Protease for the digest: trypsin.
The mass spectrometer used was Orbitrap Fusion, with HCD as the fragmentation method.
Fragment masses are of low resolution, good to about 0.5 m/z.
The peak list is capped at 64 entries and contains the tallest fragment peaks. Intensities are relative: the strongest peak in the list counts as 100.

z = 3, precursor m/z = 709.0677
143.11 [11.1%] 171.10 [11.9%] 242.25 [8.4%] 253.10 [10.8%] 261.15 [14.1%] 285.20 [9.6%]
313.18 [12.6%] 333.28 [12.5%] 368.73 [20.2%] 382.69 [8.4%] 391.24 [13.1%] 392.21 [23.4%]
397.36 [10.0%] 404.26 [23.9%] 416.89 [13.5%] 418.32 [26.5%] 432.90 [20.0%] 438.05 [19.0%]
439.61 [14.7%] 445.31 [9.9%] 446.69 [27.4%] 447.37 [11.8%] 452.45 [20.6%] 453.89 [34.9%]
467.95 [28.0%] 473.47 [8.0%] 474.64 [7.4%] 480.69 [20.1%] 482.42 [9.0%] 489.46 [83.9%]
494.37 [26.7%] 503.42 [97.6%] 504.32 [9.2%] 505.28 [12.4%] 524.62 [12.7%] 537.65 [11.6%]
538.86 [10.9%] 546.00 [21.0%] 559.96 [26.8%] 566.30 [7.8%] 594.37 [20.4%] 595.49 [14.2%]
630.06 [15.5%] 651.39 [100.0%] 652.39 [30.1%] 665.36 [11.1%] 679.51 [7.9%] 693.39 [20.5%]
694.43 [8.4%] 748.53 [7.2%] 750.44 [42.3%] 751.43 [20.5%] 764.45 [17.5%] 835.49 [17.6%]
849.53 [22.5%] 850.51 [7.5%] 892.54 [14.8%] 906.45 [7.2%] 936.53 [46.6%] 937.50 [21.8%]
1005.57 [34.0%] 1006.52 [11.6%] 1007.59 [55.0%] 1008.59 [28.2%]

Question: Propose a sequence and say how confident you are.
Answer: HDGKGVVAAGLIASVVPFM[Oxidation]LK
Assignment confidence: 99%

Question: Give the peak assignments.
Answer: 242.25 is y2-18, 253.10 is b2, 382.69 is b8^2+, 418.32 is b9^2+, 446.69 is b10^2+, 494.37 is b11-18^2+, 503.42 is b11^2+, 559.96 is b12^2+, 566.30 is a6, 594.37 is b6, 630.06 is b14-18^2+, 651.39 is y5, 652.39 is y5 isotope, 665.36 is a7, 679.51 is b15-18^2+, 693.39 is b7, 694.43 is b7 isotope, 750.44 is y6, 751.43 is y6 isotope, 764.45 is b8, 835.49 is b9, 849.53 is y7, 850.51 is y7 isotope, 892.54 is b10, 936.53 is y8, 937.50 is y8 isotope, 1005.57 is b11, 1006.52 is b11 isotope, 1007.59 is y9, 1008.59 is y9 isotope

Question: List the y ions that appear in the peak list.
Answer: y5, y6, y7, y8 and y9.

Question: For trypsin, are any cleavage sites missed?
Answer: Total missed: 1 (after K4).

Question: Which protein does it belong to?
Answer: Alpha/beta hydrolase (N4G62_00840, A0ABU5LKW0, Sphingomonas sanguinis), residues 108 to 128.

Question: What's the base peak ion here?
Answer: Ion y5 is the peak at m/z 651.39: the last 5 residues (PFMLK), charge 1+.